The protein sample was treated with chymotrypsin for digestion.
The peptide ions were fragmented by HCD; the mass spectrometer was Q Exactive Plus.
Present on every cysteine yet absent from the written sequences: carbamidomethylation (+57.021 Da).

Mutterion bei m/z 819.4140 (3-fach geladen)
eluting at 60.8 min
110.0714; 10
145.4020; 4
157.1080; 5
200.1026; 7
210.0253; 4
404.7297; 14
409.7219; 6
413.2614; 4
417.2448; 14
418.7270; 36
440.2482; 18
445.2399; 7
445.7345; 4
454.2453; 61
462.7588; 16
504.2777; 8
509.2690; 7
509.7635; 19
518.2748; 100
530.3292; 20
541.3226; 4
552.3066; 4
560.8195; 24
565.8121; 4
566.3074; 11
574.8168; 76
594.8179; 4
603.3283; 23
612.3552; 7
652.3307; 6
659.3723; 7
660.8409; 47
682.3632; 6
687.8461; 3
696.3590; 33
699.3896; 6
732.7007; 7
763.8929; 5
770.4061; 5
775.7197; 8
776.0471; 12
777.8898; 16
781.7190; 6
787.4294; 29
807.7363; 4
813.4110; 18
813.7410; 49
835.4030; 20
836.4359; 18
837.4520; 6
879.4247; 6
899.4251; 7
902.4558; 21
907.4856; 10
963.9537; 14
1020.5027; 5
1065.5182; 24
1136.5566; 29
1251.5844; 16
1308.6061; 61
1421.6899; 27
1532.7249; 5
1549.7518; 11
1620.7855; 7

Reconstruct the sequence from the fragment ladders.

The precursor sits at m/z 819.4140 with charge 3+, so the neutral mass is 2455.220 Da.

y series read C-terminus first; origin at water plus a proton (19.018):
y? 417.2448: +398.2270 = an unassigned stretch
y? 530.3292: +113.0844 = L/I
y? 659.3723: +129.0431 = E
y? 787.4294: +128.0571 = Q
y? 902.4558: +115.0264 = D
y? 1065.5182: +163.0624 = Y
y? 1136.5566: +71.0384 = A
y? 1251.5844: +115.0278 = D
y? 1308.6061: +57.0217 = G
y? 1421.6899: +113.0838 = L/I
y? 1549.7518: +128.0619 = Q
y? 1620.7855: +71.0337 = A
MH+ minus the last y ion: 835.44 = an unassigned stretch

In the b series, reading runs from the N-terminus and begins at a proton (1.007):
b? 413.2614: +412.2541 = an unassigned stretch
b? 541.3226: +128.0612 = Q
b? 612.3552: +71.0326 = A
b? 699.3896: +87.0344 = S
b? 907.4856: +208.0960 = maybe A + H; order not shown

From b 699.3896, y 1620.7855 and the neutral mass: 137.06 = H

What the steps support is (412.2541 Da)QASHAQLGDAYDQEL(398.2270 Da); they leave the rest open. I and L are not distinguished.

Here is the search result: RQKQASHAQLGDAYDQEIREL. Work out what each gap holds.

The gap of 412.2541 is RQK, calculated 412.255.
The gap of 398.2270 is REL, calculated 398.228.
Its calculated mass is 2455.220 Da, and the precursor gives 2455.220.

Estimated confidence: 99%
Peak assignments: H immonium (110.07); internal QA (200.10); b7-H2O++ (409.72); b3 (413.26); y3 (417.24); b7++ (418.73); b8-H2O++ (445.24); b8-NH3++ (445.73); b8++ (454.25); b9-H2O++ (509.27); b9-NH3++ (509.76); b9++ (518.27); y4 (530.33); b4 (541.32); b10-H2O++ (565.81); b10-NH3++ (566.31); b10++ (574.82); b11-NH3++ (594.82); b11++ (603.33); b5 (612.36); b12-NH3++ (652.33); y5 (659.37); b12++ (660.84); b6-NH3 (682.36); b13-NH3++ (687.85); b13++ (696.36); b6 (699.39); y6-NH3 (770.41); b14++ (777.89); y6 (787.43); precursor-H2O+++ (813.41); precursor-NH3+++ (813.74); b15++ (835.40); y15++ (879.42); b16++ (899.43); y7 (902.46); b8 (907.49); b17++ (963.95); b18++ (1020.50); y8 (1065.52); y9 (1136.56); y10 (1251.58); y11 (1308.61); y12 (1421.69); y13-NH3 (1532.72); y13 (1549.75); y14 (1620.79)